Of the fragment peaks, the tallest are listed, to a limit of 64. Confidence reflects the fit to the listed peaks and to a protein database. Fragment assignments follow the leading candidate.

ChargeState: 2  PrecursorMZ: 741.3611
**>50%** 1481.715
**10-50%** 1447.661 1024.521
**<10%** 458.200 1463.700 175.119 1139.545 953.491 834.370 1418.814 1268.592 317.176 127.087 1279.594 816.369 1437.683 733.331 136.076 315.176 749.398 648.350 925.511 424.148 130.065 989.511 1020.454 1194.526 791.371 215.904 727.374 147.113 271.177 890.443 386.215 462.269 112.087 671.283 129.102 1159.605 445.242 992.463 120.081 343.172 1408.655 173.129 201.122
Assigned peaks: immonium R-NH3 at 112.087; immonium F at 120.081; y1 at 175.119; y2-NH3 at 271.177; a2 at 315.176; b2 at 343.172; y4-NH3 at 445.242; b3 at 458.200; y4 at 462.269; y5 at 648.350; b6 at 733.331; y6 at 749.398; b7-H2O at 816.369; b7 at 834.370; y8 at 953.491; a8 at 992.463; b8 at 1020.454; y9 at 1024.521; y10 at 1139.545; b10 at 1194.526; y11 at 1268.592; precursor at 1481.715
Best match: [+57.0215]-REDAGFTWSSLR, fairly confident
Chemical formula: C64H96N20O21
Calculated mass: 1480.7059 Da
Explained intensity: 72%
Bond coverage: 9 of 11
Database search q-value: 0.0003
From protein: Lactotransferrin (Ltf, P08071)
Observed mass: 1480.708 Da

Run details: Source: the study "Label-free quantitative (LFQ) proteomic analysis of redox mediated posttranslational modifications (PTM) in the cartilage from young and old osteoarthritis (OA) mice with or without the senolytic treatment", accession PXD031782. The material is from Mus musculus. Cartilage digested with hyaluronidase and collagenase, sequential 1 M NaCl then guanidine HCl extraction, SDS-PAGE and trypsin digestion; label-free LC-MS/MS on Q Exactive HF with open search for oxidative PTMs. The peptides result from digestion with trypsin. Run on Q Exactive HF.